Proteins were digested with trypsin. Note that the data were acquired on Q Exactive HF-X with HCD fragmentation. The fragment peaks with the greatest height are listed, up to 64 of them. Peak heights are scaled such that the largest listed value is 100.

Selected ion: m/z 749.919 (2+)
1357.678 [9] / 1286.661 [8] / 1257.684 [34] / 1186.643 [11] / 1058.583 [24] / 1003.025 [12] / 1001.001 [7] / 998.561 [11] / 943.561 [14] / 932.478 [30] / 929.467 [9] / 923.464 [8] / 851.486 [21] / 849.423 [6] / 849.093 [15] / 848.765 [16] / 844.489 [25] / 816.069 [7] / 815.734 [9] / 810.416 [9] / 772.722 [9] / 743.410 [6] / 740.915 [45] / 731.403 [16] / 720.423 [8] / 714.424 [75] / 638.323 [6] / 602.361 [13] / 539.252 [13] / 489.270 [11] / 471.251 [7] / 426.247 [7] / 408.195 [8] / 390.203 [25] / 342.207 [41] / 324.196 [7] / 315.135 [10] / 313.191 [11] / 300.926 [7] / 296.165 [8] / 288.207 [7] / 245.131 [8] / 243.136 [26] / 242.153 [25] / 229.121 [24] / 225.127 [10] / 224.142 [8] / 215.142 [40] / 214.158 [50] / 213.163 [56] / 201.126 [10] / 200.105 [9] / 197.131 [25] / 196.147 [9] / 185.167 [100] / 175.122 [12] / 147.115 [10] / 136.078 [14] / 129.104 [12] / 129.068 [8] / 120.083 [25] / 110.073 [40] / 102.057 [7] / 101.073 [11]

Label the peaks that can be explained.
147.115 (y1 +K), 390.203 (y4 +GGE), 489.270 (y5 +V), 602.361 (y6 +L), 731.403 (y7 +E), 844.489 (y8 +L), 943.561 (y9 +V), 1058.583 (y10 +D), 1186.643 (y11 +Q), 1257.684 (y12 +A), 242.153 (b2 +QI), 313.191 (b3 +A), 129.104 (y1-H2O), 224.142 (b2-H2O), 225.127 (b2-NH3), 296.165 (b3-NH3), 539.252 (b5-NH3), 638.323 (b6-NH3), 101.073 (a1), 214.158 (a2), 740.915 (p-H2O++), 315.135 (int. AQD), 324.196 (int. VLE-H2O), 342.207 (int. VLE), 102.057 (imm E)

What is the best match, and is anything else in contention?
QIAQDVLELVGGEK
Confidence in the match: 99%

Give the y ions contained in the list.
y1, y4, y5, y6, y7, y8, y9, y10, y11 and y12.

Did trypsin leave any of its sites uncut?
No.

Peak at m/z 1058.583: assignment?
m/z: 1058.583 | Ion: y10 | Description: the last 10 residues (DVLELVGGEK), charge 1+